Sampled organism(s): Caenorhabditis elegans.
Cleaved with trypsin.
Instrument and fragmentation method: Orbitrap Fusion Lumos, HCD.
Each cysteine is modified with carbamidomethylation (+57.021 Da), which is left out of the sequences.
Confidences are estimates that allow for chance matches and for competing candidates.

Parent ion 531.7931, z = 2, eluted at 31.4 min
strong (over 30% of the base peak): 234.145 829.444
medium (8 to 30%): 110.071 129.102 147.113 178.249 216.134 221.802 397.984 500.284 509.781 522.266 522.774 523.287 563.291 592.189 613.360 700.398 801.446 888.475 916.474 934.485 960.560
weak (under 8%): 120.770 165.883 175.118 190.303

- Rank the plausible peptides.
  TRIELSESK
ID confidence: 98%

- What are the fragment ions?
  147.113 y1 | 234.145 y2 | 500.284 b4 | 613.360 b5 | 700.398 b6 | 829.444 b7 | 916.474 b8 | 129.102 y1-H2O | 216.134 y2-H2O | 801.446 a7 | 888.475 a8 | 523.287 precursor-NH3²⁺

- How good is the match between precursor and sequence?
  The mass error is 0.0 ppm, as the calculated m/z is 531.7931.

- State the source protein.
  K Homology domain-containing protein (vgln-1, Q17832), residues 98 to 106.

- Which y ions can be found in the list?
  y1 and y2.